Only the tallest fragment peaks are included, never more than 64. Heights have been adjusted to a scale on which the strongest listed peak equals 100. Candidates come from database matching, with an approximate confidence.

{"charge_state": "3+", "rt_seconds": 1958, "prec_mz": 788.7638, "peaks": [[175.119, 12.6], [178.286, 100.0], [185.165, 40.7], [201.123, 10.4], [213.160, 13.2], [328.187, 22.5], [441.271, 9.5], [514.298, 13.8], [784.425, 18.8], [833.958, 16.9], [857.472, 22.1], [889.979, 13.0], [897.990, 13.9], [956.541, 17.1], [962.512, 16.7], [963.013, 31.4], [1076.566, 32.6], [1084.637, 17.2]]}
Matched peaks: 175.119: y1 +R, 514.298: y4 +PLE, 857.472: y7 +TLE, 956.541: y8 +V, 1084.637: y9 +K, 784.425: y14++, 833.958: y15++ +V, 897.990: y16++ +Q, 962.512: y17++ +E, 1076.566: y19++ +DI, 213.160: b2 +LV, 328.187: b3 +D, 441.271: b4 +I, 185.165: a2, 201.123: internal VT, 963.013: y17++ M+1
Ranking: {"LVDIEQVSSTHAKVTLEPLER": "99%"}
Molecular formula: C103H174N28O35
Calculated monoisotopic mass: 2363.2696 Da
Precursor mass error: -0.0 ppm
Matched intensity: 73%
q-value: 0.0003
Protein match: DNA-directed RNA polymerase subunit alpha (rpoA, P0A7Z6)
Residues: 13-33
Neutral mass: 2363.270 Da
Stretches of unproven order: L1-V2, S8-A12, T15-E17, P18-E20

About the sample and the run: Sample source (organism): Escherichia coli. Conditions of this sample: run type: fraction series; strain: K12; material: affinity pull-down eluate from cell lysate; genotype: SPA-tagged yacL; treatment: anti-FLAG pull-down, bait YacL; extract: sulfo-SDA crosslinked tryptic peptides, peptide size exclusion fraction; fraction: SEC fraction 07. Proteins were proteolysed with trypsin. Mass spectrometer used: Orbitrap Fusion Lumos.